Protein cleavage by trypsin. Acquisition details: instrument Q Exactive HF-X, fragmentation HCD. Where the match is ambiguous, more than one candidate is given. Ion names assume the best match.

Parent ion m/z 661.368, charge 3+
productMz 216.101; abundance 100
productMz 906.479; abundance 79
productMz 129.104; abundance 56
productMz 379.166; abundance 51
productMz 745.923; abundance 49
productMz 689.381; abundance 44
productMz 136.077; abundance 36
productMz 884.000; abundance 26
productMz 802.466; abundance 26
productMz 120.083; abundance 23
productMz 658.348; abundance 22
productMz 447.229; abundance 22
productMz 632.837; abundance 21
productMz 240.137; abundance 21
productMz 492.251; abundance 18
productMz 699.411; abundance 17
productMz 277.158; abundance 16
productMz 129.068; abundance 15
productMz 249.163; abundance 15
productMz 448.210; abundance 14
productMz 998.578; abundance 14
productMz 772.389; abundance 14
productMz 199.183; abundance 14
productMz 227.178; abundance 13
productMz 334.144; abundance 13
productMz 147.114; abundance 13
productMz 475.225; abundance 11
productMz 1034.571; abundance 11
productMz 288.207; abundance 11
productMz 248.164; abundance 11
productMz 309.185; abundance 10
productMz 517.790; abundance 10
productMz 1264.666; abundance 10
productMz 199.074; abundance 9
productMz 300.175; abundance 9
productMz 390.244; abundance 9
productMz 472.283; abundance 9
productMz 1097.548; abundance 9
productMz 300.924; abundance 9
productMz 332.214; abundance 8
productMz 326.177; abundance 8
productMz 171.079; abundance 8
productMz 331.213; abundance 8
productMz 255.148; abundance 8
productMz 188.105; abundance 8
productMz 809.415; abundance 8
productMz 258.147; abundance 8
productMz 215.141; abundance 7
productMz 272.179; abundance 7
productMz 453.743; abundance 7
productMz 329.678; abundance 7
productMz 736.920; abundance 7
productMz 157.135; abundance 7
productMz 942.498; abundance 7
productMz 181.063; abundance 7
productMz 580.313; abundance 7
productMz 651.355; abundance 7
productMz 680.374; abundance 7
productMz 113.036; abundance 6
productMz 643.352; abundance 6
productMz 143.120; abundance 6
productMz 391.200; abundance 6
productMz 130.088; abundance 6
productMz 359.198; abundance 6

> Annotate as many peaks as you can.
* 147.114 = y1 +K
* 248.164 = y2 +T
* 580.313 = y5 +ANF
* 651.355 = y6 +A
* 326.177 = y6++
* 906.479 = y9 +PSA
* 453.743 = y9++
* 1034.571 = y10 +K
* 517.790 = y10++
* 1264.666 = y12 +TE
* 632.837 = y12++
* 689.381 = y13++ +L
* 745.923 = y14++ +I
* 802.466 = y15++ +L
* 884.000 = y16++ +Y
* 216.101 = b2 +TN
* 379.166 = b3 +Y
* 492.251 = b4 +L
* 129.104 = y1-H2O
* 130.088 = y1-NH3
* 680.374 = y13-H2O++
* 736.920 = y14-H2O++
* 199.074 = b2-NH3
* 475.225 = b4-NH3
* 188.105 = a2
* 199.183 = int LI-CO
* 215.141 = int LT
* 227.178 = int LI
* 240.137 = int EK-H2O
* 249.163 = int YL-CO
* 258.147 = int EK
* 277.158 = int YL
* 359.198 = int TEK
* 390.244 = int YLI
* 391.200 = int NYL
* 472.283 = int LTEK
* 120.083 = imm F
* 136.077 = imm Y

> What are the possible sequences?
TNYLILTEKPSAAANFTK (99%)

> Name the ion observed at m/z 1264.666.
Identity of m/z 1264.666: y12 - the last 12 residues (TEKPSAAANFTK), charge 1+.

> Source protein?
Type IA DNA topoisomerase (KII88_09275, A0AB35G2K4, Leuconostoc gelidum), residues 2 to 19 (other genes whose proteins hold it: 2).

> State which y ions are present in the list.
y1, y2, y5, y6, y9, y10, y12, y13, y14, y15 and y16.